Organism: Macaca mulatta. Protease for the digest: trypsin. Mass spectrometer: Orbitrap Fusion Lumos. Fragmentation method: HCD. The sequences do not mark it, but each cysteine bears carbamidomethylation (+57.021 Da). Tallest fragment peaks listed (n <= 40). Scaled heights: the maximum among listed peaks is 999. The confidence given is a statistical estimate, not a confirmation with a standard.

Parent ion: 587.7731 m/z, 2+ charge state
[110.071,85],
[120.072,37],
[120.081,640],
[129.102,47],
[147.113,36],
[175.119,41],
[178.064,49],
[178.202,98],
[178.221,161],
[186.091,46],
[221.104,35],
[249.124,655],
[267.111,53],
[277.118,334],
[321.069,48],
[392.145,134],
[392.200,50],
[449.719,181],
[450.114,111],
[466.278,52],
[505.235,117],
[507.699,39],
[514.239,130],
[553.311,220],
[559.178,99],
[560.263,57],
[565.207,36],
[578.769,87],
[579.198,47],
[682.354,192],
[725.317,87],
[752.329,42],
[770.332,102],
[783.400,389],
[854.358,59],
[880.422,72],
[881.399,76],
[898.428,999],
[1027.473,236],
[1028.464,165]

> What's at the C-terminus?
K, that is, lysine.

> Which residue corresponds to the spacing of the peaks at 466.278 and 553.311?
It works out to 87.033, which fits serine (S) (residue mass 87.032).

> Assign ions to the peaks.
* 147.11 = y1
* 466.28 = y3
* 553.31 = y4
* 682.35 = y5
* 783.40 = y6
* 392.20 = y6 2+
* 898.43 = y7
* 449.72 = y7 2+
* 1027.47 = y8
* 514.24 = y8 2+
* 277.12 = b2
* 392.15 = b3
* 129.10 = y1-H2O
* 880.42 = y7-H2O
* 881.40 = y7-NH3
* 505.24 = y8-H2O 2+
* 249.12 = a2
* 578.77 = parent-H2O 2+
* 120.08 = immonium F

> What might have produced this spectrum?
FEDTESYRK, very strong